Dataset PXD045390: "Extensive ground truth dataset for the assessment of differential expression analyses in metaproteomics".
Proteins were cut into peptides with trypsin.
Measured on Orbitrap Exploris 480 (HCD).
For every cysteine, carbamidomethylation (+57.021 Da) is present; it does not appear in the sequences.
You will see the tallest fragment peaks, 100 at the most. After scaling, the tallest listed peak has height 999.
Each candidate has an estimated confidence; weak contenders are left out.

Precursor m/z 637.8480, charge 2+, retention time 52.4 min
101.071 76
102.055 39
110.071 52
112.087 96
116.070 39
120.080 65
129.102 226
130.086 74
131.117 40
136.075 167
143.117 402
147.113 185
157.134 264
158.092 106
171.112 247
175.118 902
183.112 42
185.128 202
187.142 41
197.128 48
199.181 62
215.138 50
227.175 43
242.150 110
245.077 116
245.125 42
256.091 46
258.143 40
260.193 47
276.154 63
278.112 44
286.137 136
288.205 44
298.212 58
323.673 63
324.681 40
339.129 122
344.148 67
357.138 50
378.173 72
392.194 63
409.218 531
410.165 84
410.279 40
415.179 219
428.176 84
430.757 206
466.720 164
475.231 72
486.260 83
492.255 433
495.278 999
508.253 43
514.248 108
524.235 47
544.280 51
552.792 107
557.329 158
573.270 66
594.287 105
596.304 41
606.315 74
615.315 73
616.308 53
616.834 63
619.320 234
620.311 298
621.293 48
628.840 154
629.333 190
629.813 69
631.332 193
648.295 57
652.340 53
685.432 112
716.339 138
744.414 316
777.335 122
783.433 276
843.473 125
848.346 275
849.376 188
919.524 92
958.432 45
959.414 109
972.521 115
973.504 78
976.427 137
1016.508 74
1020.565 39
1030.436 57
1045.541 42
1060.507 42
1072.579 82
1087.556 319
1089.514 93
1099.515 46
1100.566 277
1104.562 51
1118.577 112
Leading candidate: AVDEVIRPGYR
ID confidence: almost certain
Modifications: none
Precursor mass error: +2.8 ppm
Bond coverage: 7 of 10
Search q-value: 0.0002
Order not fixed by the main ion series: A1-V2, P8-Y10
Peak labels: y(1) +R 175.118, y(4) +PGY 492.255, y(5)++ +R 324.681, y(7)++ +VI 430.757, y(8)++ +E 495.278, y(9)++ +D 552.792, b(2) +AV 171.112, b(3) +D 286.137, b(4) +E 415.179, b(5) +V 514.248, b(7) +IR 783.433, b(10) +PGY 1100.566, y(1)-NH3 158.092, y(3)-NH3 378.173, y(4)-NH3 475.231, y(5)-NH3 631.332, y(6)-NH3 744.414, y(7)-NH3 843.473, y(8)-NH3 972.521, y(9)-NH3 1087.556, y(9)-NH3++ 544.280, a(2) 143.117, a(3) 258.143, a(10) 1072.579, prec-H2O++ 628.840, prec-NH3++ 629.333, int(DE) 245.077, imm. E 102.055, imm. R-NH3 112.087, imm. Y 136.075
Likely also present: AILQAEDESAAR, charge 2, m/z 637.32; its peaks: b(2) 185.128, b(3) 298.212, y(6) 648.295, y(7) 777.335, y(9) 976.427, y(10) 1089.514, b(11) 1099.515